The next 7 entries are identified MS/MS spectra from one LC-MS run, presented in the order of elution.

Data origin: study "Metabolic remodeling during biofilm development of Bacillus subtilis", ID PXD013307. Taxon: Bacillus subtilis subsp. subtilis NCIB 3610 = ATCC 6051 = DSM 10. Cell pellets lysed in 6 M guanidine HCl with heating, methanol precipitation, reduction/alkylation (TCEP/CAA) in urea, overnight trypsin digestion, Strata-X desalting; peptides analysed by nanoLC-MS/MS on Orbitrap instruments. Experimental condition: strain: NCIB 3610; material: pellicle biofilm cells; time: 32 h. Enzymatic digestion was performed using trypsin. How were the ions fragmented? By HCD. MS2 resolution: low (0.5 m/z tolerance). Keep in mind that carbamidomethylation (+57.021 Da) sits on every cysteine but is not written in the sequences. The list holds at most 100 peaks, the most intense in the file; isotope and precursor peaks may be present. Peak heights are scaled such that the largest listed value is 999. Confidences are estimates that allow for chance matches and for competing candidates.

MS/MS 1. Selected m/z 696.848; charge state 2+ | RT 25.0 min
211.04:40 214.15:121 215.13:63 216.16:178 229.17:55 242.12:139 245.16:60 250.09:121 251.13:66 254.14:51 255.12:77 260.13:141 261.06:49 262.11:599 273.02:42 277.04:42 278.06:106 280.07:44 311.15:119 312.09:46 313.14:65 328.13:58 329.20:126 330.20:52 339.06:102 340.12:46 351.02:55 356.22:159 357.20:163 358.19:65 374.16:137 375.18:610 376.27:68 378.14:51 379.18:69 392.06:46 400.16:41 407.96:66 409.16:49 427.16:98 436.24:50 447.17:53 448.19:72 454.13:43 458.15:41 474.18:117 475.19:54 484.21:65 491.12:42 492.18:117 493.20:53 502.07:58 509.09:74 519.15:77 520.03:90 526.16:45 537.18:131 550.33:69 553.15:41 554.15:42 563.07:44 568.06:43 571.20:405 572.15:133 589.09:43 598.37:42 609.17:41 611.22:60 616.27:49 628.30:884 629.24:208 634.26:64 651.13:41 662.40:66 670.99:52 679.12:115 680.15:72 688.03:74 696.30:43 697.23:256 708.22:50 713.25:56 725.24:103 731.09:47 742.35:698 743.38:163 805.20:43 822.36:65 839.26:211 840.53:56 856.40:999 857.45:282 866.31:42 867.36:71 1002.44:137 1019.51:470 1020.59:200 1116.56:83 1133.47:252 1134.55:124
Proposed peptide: TGTNYNNGPVLSR - fairly confident
Annotation: 242.12 = b3-H2O, 245.16 = y2-NH3, 260.13 = b3, 262.11 = y2, 356.22 = b4-H2O, 357.20 = y3-H2O or b4-NH3, 374.16 = b4, 375.18 = y3, 376.27 = y3 isotope, 474.18 = y4, 519.15 = b5-H2O, 520.03 = b5-NH3, 537.18 = b5, 571.20 = y5, 572.15 = y5 isotope, 628.30 = y6, 629.24 = y6 isotope, 634.26 = b6-NH3, 651.13 = b6, 742.35 = y7, 743.38 = y7 isotope, 805.20 = b8-NH3, 822.36 = b8, 856.40 = y8, 857.45 = y8 isotope, 1002.44 = y9-NH3, 1019.51 = y9, 1020.59 = y9 isotope, 1116.56 = y10-NH3, 1133.47 = y10, 1134.55 = y10 isotope

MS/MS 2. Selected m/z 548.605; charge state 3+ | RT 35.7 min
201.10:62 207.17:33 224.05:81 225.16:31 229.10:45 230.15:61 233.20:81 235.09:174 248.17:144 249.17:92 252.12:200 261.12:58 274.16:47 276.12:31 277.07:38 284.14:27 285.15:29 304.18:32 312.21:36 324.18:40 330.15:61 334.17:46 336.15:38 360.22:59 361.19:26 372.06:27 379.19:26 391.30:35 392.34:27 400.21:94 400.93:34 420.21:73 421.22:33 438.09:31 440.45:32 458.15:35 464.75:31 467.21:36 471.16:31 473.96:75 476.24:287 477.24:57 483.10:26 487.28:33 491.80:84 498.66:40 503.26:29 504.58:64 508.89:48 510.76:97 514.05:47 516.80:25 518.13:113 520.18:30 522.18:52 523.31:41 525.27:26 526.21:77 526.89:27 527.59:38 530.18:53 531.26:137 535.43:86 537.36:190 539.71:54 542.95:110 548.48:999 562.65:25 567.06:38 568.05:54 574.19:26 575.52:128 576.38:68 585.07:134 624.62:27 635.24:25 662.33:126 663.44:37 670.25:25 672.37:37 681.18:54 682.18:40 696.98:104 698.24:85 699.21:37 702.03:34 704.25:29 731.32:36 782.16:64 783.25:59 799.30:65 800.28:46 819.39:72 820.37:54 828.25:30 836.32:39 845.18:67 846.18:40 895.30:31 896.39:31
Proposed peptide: NHGEFLFHSVPMTK - confident
Annotation: 224.05 = a2, 230.15 = y2-H2O, 235.09 = b2-NH3, 248.17 = y2, 252.12 = b2, 379.19 = y3, 400.21 = y7²⁺, 438.09 = b4, 473.96 = y8²⁺, 476.24 = y4, 477.24 = y4 isotope, 491.80 = b8²⁺, 510.76 = y13³⁺, 535.43 = b9²⁺, 542.95 = parent-H2O³⁺, 585.07 = b10²⁺, 662.33 = y6, 663.44 = y6 isotope, 696.98 = y12²⁺, 698.24 = b6, 699.21 = b6 isotope, 799.30 = y7

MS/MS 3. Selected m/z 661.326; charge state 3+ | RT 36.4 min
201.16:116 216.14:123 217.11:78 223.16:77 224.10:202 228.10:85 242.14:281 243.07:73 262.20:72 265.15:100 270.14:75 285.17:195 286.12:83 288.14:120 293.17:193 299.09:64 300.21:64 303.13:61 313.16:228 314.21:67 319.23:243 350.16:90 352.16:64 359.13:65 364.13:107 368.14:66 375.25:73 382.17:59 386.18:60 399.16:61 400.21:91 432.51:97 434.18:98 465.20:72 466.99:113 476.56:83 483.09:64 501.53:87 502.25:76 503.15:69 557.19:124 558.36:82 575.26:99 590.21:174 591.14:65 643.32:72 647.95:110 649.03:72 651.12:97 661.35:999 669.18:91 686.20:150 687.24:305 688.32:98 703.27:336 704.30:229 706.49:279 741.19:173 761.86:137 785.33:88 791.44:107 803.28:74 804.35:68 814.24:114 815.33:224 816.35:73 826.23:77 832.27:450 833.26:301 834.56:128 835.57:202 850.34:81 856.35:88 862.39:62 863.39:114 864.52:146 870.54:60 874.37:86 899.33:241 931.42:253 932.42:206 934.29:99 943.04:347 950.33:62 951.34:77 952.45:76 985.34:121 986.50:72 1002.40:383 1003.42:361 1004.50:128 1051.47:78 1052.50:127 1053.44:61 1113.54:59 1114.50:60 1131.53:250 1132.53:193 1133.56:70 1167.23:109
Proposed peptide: SIIKEPFNTHNMYTMR - fairly confident
Annotation: 201.16 = b2, 288.14 = y2-H2O, 575.26 = b10-H2O²⁺ or y9-H2O²⁺, 706.49 = y11²⁺, 815.33 = y6, 816.35 = y6 isotope

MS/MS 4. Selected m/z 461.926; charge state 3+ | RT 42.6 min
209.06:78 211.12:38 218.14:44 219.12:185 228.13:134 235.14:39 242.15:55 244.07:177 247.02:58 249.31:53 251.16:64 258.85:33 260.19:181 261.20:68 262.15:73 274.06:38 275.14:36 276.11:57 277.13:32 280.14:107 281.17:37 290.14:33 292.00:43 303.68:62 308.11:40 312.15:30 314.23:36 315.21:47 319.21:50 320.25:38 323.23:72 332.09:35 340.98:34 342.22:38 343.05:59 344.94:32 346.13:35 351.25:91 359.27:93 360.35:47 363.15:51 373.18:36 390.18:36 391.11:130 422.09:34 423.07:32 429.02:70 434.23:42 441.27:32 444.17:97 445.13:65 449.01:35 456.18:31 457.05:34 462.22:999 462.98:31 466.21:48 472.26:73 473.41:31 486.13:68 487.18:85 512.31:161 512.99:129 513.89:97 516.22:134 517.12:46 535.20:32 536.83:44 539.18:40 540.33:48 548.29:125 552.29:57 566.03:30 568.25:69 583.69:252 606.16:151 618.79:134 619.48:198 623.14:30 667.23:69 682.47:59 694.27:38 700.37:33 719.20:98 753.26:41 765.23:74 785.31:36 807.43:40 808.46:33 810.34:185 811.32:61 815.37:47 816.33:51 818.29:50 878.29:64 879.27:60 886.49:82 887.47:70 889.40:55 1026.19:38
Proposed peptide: FAAAHADLDLVLK - confident
Annotation: 219.12 = b2, 260.19 = y2, 262.15 = a3, 290.14 = b3, 359.27 = y3, 444.17 = y8²⁺, 457.05 = b9²⁺, 472.26 = y4, 473.41 = y4 isotope, 512.31 = y9²⁺, 548.29 = y10²⁺, 583.69 = y11²⁺, 618.79 = y12²⁺, 700.37 = y6, 815.37 = y7, 886.49 = y8

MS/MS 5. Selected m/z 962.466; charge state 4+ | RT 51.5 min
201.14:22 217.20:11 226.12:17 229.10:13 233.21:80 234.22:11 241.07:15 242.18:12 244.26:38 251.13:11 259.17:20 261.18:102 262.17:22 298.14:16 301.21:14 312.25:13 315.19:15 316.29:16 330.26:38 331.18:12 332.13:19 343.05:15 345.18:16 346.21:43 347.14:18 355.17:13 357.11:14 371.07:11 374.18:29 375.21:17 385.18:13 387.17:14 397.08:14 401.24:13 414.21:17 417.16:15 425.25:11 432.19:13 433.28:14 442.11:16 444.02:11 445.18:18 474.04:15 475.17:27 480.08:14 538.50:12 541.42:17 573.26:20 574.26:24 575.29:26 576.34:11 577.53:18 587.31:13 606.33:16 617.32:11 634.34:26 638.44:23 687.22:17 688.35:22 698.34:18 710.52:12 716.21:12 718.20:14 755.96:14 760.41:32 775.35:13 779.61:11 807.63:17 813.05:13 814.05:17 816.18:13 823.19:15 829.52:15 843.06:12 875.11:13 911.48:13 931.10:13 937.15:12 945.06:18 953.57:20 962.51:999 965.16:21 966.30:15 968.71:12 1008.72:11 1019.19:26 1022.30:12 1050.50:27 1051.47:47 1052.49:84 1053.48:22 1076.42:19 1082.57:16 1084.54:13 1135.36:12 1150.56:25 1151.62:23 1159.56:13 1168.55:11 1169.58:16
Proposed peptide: IFIACSMTDGQGETGIETNHAAFFPEDRLPPLSPK - confident
Annotation: 233.21 = a2, 244.26 = y2, 261.18 = b2, 331.18 = y3, 346.21 = a3, 374.18 = b3, 541.42 = y5, 587.31 = b5-H2O, 638.44 = y6, 760.41 = y20³⁺, 968.71 = y17²⁺, 1019.19 = y18²⁺, 1052.49 = y29³⁺, 1151.62 = y10, 1168.55 = y21²⁺

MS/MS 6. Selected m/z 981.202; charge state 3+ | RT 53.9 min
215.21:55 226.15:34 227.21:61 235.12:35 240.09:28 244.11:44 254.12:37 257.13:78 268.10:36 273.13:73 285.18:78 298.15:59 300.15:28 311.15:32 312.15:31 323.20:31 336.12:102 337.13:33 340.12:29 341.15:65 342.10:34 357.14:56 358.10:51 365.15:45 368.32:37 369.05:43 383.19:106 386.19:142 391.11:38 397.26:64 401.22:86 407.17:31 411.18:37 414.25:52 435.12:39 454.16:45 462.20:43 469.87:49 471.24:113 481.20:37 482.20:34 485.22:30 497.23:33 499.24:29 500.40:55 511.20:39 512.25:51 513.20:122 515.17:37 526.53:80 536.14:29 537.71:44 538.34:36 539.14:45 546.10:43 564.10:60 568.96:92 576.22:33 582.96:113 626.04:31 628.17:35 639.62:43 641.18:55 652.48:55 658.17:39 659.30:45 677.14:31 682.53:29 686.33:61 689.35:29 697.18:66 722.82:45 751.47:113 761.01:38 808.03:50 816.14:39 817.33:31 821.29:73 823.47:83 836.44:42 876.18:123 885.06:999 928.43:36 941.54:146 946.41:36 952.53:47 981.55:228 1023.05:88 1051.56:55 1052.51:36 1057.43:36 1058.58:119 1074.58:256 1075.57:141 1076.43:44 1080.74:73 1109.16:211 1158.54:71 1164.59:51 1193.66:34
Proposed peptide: KLDGVKPEAILIDQFAEPGVYFNHLK - fairly confident
Annotation: 357.14 = b3, 386.19 = a4, 414.25 = b4, 511.20 = y4, 513.20 = b5, 582.96 = b11²⁺, 821.29 = y6, 1051.56 = b10, 1052.51 = b10 isotope, 1074.58 = y9, 1075.57 = y9 isotope, 1164.59 = b11

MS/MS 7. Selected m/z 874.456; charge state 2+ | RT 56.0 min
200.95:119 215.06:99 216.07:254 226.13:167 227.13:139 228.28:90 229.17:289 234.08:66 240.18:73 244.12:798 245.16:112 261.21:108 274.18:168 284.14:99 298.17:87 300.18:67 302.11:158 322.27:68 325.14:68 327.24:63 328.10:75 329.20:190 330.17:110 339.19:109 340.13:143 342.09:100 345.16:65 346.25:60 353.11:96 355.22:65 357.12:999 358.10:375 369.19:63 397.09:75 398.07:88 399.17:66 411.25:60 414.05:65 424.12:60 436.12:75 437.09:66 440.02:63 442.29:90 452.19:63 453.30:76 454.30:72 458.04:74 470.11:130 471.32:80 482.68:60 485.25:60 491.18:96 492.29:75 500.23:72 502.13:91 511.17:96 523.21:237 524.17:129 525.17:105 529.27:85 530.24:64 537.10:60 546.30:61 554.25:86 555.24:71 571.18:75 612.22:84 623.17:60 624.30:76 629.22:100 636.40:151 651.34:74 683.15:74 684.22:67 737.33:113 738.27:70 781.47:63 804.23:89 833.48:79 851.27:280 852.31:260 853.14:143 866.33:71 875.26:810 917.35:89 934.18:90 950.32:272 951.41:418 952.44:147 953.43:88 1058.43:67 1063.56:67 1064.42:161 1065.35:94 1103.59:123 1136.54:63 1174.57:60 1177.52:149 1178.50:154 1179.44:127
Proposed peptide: NELITNLVNTLSTCR - confident
Annotation: 216.07 = a2, 226.13 = b2-H2O, 244.12 = b2, 329.20 = a3, 339.19 = b3-H2O, 340.13 = b3-NH3, 357.12 = b3, 436.12 = y3, 442.29 = a4, 452.19 = b4-H2O, 453.30 = b4-NH3, 470.11 = b4, 523.21 = y4, 554.25 = b5-NH3, 571.18 = b5, 636.40 = y5, 737.33 = y6, 738.27 = y6 isotope, 781.47 = b7-NH3, 851.27 = y7, 950.32 = y8, 1063.56 = y9, 1177.52 = y10